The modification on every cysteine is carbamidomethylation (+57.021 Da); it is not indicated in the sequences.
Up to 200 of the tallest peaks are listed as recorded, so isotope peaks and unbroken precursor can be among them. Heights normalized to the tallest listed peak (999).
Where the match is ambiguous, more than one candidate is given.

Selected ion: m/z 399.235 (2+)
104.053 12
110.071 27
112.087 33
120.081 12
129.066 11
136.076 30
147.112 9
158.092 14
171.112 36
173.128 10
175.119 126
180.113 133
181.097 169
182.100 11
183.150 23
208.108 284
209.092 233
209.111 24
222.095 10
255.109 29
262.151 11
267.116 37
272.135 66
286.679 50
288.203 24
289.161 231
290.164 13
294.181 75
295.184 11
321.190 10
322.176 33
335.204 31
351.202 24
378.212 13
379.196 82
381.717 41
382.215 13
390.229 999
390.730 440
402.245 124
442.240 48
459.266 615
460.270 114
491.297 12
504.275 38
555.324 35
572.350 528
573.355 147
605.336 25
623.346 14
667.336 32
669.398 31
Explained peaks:
| m/z | ion |
|---|---|
| 175.119 | y1 |
| 289.161 | y2 |
| 402.245 | y3 |
| 459.266 | y4 |
| 572.350 | y5 |
| 286.679 | y5(2+) |
| 669.398 | y6 |
| 335.204 | y6(2+) |
| 623.346 | b6 |
| 158.092 | y1-NH3 |
| 272.135 | y2-NH3 |
| 442.240 | y4-NH3 |
| 555.324 | y5-NH3 |
| 208.108 | b2-H2O |
| 209.092 | b2-NH3 |
| 321.190 | b3-H2O |
| 322.176 | b3-NH3 |
| 378.212 | b4-H2O |
| 379.196 | b4-NH3 |
| 491.297 | b5-H2O |
| 605.336 | b6-H2O |
| 390.229 | parent-H2O(2+) |
| 171.112 | int. LG |
| 112.087 | imm(R-NH3) |
| 209.111 | b2-H2O M+1 |
| 290.164 | y2 M+1 |
| 390.730 | parent-H2O(2+) M+1 |
| 460.270 | y4 M+1 |
| 573.355 | y5 M+1 |
Sequence: QPLGLNR
Reliability: 99%
Runners-up: none
Modified residues: none
Theoretical neutral mass: 796.4555 Da
Cleavages seen: 6 of 6
Neutral mass: 796.455 Da
Stretches of unproven order: none

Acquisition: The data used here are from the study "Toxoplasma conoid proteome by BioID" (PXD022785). Source species: Toxoplasma gondii RH. About 2 billion tachyzoites given 150 µM biotin for 24 h, lysed in RIPA, streptavidin magnetic bead enrichment, on-bead trypsin digestion, C18 desalting; nano-UPLC C18 30-min gradient, Q Exactive DDA top-20 HCD, positive mode. The sample: strain: RH Δku80 TATi; material: tachyzoites; treatment: biotin; dose: 150 µM; time: 24 h; medium: ED1 medium in human foreskin fibroblasts; extract: streptavidin pulldown. Digested with trypsin. The peptides were measured on Q Exactive.